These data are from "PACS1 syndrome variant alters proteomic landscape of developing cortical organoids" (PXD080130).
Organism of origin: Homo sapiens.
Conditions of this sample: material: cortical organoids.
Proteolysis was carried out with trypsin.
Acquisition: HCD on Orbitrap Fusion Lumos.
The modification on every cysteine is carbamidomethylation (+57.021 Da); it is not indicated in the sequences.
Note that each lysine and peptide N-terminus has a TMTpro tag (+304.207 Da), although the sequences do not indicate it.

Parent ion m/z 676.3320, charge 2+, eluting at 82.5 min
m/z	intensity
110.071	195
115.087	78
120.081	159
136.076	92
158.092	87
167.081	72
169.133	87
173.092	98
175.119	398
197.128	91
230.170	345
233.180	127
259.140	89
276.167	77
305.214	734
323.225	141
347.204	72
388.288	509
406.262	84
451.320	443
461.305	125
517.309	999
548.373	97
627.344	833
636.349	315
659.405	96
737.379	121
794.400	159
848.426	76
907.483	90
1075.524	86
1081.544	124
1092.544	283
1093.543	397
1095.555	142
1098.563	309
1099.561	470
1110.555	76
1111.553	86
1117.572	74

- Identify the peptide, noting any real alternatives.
  TFS(ph)DGLATR (prob. 0.98)

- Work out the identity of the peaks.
  y5+ at 517.309, p-H3PO4++ at 627.344, intact tag at 305.214, y1+ at 175.119, imm F at 120.081, b5-H3PO4+ at 794.400, b4-H3PO4+ at 737.379, b6-H3PO4+ at 907.483, y2-NH3+ at 259.140, y1-NH3+ at 158.092, b1+ at 406.262, y2+ at 276.167, y8-H3PO4+ at 848.426, y3+ at 347.204

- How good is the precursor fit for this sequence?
  Referenced to the computed m/z of 676.3325, the error is -0.8 ppm.

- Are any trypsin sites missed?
  There are none.